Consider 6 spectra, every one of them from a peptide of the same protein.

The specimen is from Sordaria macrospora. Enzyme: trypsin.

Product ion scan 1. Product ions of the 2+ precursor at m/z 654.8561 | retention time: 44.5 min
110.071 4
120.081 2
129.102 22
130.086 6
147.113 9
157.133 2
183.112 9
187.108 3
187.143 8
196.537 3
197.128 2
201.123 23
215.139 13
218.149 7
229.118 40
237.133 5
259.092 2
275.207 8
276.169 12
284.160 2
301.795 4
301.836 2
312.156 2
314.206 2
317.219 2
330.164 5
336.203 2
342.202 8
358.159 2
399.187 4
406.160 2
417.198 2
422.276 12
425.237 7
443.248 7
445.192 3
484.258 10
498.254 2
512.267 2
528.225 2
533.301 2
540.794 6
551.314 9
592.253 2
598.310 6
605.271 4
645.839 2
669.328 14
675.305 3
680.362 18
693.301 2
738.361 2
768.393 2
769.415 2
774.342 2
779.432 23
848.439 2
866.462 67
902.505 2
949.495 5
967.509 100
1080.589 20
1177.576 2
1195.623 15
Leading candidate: LDITSVEEFKK
Certainty: 0.99
Peak identities: 120.081 (immonium F) | 129.102 (y1-H2O) | 130.086 (y1-NH3) | 147.113 (y1) | 187.108 (int. SV) | 187.143 (int. IT-CO) | 197.128 (int. IT-H2O) | 201.123 (a2) | 215.139 (int. IT) | 229.118 (b2) | 259.092 (int. EE) | 275.207 (y2) | 276.169 (int. FK) | 312.156 (int. DIT-H2O) | 314.206 (a3) | 330.164 (int. DIT) | 342.202 (b3) | 358.159 (int. VEE) | 406.160 (int. EEF) | 417.198 (int. DITS) | 422.276 (y3) | 425.237 (b4-H2O) | 443.248 (b4) | 445.192 (int. SVEE) | 484.258 (y8 2+) | 512.267 (b5-H2O) | 540.794 (y9 2+) | 551.314 (y4) | 598.310 (y10 2+) | 680.362 (y5) | 779.432 (y6) | 866.462 (y7) | 949.495 (y8-H2O) | 967.509 (y8) | 1080.589 (y9) | 1195.623 (y10)

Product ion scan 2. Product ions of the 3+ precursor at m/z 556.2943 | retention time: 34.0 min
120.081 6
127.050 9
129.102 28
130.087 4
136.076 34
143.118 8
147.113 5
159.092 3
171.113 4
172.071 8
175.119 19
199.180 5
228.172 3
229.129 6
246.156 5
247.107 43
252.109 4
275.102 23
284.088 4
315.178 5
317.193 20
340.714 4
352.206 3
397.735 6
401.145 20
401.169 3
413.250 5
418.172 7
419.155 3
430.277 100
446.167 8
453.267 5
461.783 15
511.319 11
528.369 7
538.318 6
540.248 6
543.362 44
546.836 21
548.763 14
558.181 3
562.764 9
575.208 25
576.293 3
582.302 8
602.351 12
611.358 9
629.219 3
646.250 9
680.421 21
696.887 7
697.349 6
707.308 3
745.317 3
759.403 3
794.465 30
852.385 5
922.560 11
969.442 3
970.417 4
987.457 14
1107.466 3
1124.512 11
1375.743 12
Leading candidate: (-17.03)-QYGNEAVKNHILAAR
Certainty: 0.99
Peak identities: 136.076 (immonium Y) | 143.118 (int. AV-CO) | 171.113 (int. AV) | 172.071 (int. GN) | 175.119 (y1) | 228.172 (int. VK) | 229.129 (y2-NH3) | 246.156 (y2) | 247.107 (a2) | 252.109 (int. NH) | 275.102 (b2) | 317.193 (y3) | 340.714 (y6 2+) | 397.735 (y7 2+) | 413.250 (y4-NH3) | 418.172 (a4) | 430.277 (y4) | 446.167 (b4) | 453.267 (y8-NH3 2+) | 461.783 (y8 2+) | 511.319 (y9 2+) | 538.318 (y10-NH3 2+) | 543.362 (y5) | 546.836 (y10 2+) | 558.181 (b5-NH3) | 562.764 (b10 2+) | 575.208 (b5) | 602.351 (y11-H2O 2+) | 611.358 (y11 2+) | 629.219 (b6-NH3) | 646.250 (b6) | 680.421 (y6) | 696.887 (y13 2+) | 745.317 (b7) | 794.465 (y7) | 922.560 (y8) | 969.442 (b9-H2O) | 987.457 (b9) | 1124.512 (b10) | 1375.743 (y13-NH3)

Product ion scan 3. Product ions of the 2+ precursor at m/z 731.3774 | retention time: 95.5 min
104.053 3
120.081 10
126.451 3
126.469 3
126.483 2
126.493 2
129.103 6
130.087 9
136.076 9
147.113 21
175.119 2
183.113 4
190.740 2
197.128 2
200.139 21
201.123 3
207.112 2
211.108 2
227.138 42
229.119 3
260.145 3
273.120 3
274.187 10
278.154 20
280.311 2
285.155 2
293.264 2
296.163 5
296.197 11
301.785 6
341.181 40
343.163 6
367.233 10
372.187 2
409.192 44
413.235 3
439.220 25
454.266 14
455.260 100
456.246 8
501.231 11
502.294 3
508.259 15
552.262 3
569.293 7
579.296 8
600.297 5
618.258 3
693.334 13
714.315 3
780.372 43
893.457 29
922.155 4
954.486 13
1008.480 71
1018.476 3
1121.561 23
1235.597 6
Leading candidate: (+42.01)-ALNLDLSNAVMMK
Certainty: 0.99
Peak identities: 104.053 (immonium M) | 129.103 (y1-H2O) | 130.087 (y1-NH3) | 147.113 (y1) | 183.113 (int. LS-H2O) | 201.123 (int. LS) | 227.138 (b2) | 229.119 (int. LD) | 273.120 (int. SNA) | 278.154 (y2) | 285.155 (int. NAV) | 341.181 (b3) | 343.163 (int. NLD) | 372.187 (int. SNAV) | 409.192 (y3) | 454.266 (b4) | 456.246 (int. LNLD) | 508.259 (y4) | 552.262 (b5-NH3) | 569.293 (b5) | 579.296 (y5) | 693.334 (y6) | 780.372 (y7) | 893.457 (y8) | 954.486 (b9) | 1008.480 (y9) | 1121.561 (y10) | 1235.597 (y11)

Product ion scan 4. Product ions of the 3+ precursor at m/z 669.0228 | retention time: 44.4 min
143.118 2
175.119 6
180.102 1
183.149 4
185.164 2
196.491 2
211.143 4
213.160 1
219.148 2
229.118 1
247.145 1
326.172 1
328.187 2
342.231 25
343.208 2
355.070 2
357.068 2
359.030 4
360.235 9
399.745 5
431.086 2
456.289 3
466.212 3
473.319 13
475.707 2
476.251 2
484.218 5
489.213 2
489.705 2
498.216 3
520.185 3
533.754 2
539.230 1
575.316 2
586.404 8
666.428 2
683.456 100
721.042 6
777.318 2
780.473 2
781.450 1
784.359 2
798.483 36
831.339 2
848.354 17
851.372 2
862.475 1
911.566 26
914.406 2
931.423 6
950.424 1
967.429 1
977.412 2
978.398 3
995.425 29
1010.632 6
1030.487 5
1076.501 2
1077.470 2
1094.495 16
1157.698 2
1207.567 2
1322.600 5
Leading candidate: GSNNM(+15.99)KEAFVIDPLIGKR
Certainty: 0.99
Peak identities: 175.119 (y1) | 183.149 (int. PL-CO) | 185.164 (int. VI-CO) | 211.143 (int. PL) | 213.160 (int. VI) | 219.148 (int. FV-CO) | 229.118 (int. ID) | 247.145 (int. FV) | 326.172 (int. IDP) | 328.187 (int. VID) | 342.231 (y6 2+) | 343.208 (y3-NH3) | 360.235 (y3) | 399.745 (y7 2+) | 456.289 (y8 2+) | 473.319 (y4) | 476.251 (int. KEAF) | 489.213 (b9-H2O 2+) | 489.705 (b9-NH3 2+) | 498.216 (b9 2+) | 520.185 (b5) | 586.404 (y5) | 666.428 (y6-NH3) | 683.456 (y6) | 777.318 (b7) | 780.473 (y7-H2O) | 781.450 (y7-NH3) | 784.359 (b8-CH4SO) | 798.483 (y7) | 848.354 (b8) | 911.566 (y8) | 931.423 (b9-CH4SO) | 967.429 (a9) | 977.412 (b9-H2O) | 978.398 (b9-NH3) | 995.425 (b9) | 1010.632 (y9) | 1077.470 (b10-NH3) | 1094.495 (b10) | 1157.698 (y10) | 1207.567 (b11) | 1322.600 (b12)

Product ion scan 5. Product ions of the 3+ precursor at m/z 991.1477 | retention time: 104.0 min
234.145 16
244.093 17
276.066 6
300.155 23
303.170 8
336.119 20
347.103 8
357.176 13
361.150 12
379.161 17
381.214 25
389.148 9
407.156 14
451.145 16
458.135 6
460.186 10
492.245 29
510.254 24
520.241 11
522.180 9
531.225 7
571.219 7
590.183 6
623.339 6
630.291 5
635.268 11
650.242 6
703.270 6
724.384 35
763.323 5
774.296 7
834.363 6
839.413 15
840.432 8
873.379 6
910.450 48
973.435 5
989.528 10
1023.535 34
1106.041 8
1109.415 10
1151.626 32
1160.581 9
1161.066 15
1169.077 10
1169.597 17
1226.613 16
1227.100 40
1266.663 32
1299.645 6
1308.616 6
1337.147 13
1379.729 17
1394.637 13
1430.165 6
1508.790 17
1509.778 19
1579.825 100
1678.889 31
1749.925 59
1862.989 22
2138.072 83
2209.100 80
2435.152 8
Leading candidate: IADGYDQAC(+57.02)DIAVAELDKIADTIEFSK
Certainty: 0.99
Peak identities: 234.145 (y2) | 244.093 (int. DQ) | 276.066 (int. C(+57.02)D) | 300.155 (b3) | 303.170 (y5-H2O 2+) | 336.119 (int. DGY) | 347.103 (int. AC(+57.02)D) | 357.176 (b4) | 381.214 (y3) | 389.148 (int. C(+57.02)DI) | 407.156 (int. YDQ) | 451.145 (int. DGYD) | 460.186 (int. AC(+57.02)DI) | 492.245 (y4-H2O) | 510.254 (y4) | 520.241 (b5) | 623.339 (y5) | 635.268 (b6) | 724.384 (y6) | 763.323 (b7) | 834.363 (b8) | 839.413 (y7) | 910.450 (y8) | 989.528 (y18 2+) | 1023.535 (y9) | 1109.415 (b10) | 1151.626 (y10) | 1160.581 (y21-NH3 2+) | 1169.077 (y21 2+) | 1226.613 (y22 2+) | 1266.663 (y11) | 1379.729 (y12) | 1508.790 (y13) | 1579.825 (y14) | 1678.889 (y15) | 1749.925 (y16) | 1862.989 (y17) | 2138.072 (y19) | 2209.100 (y20) | 2435.152 (y22-NH3)

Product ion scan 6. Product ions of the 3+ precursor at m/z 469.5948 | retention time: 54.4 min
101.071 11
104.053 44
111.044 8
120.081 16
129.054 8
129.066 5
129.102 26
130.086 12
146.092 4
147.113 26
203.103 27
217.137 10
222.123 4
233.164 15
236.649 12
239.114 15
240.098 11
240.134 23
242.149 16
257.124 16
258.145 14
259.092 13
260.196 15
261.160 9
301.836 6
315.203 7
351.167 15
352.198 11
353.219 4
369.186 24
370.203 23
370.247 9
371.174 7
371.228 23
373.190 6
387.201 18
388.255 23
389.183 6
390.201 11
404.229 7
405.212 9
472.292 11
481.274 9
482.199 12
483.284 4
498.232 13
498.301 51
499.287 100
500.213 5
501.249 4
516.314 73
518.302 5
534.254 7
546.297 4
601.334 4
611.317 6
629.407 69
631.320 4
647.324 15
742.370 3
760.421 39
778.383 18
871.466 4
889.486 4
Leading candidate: EKFIEMIQQIK
Certainty: 0.99
Peak identities: 101.071 (immonium Q) | 104.053 (immonium M) | 120.081 (immonium F) | 129.102 (y1-H2O) | 130.086 (y1-NH3) | 147.113 (y1) | 233.164 (int. FI-CO) | 240.134 (b2-H2O) | 242.149 (int. IQ) | 257.124 (int. QQ) | 258.145 (b2) | 260.196 (y2) | 261.160 (int. FI) | 315.203 (y5 2+) | 370.247 (y3-H2O) | 371.228 (y3-NH3) | 373.190 (int. MIQ) | 387.201 (b3-H2O) | 388.255 (y3) | 390.201 (int. FIE) | 405.212 (b3) | 498.301 (y4-H2O) | 499.287 (y4-NH3) | 501.249 (int. MIQQ) | 516.314 (y4) | 518.302 (b4) | 629.407 (y5) | 778.383 (b6) | 871.466 (y7-H2O) | 889.486 (y7)

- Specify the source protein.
  T-complex protein 1 subunit epsilon (SMACR_06155, A0A8S8ZFU0).

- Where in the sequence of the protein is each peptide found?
  ALNLDLSNAVMMK (2-14), QYGNEAVKNHILAAR (33-47), IADGYDQACDIAVAELDKIADTIEFSK (138-164), LDITSVEEFKK (271-281), EKFIEMIQQIK (288-298), GSNNMKEAFVIDPLIGKR (504-521).

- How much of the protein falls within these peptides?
  Out of 550 residues, 95; that is 17%.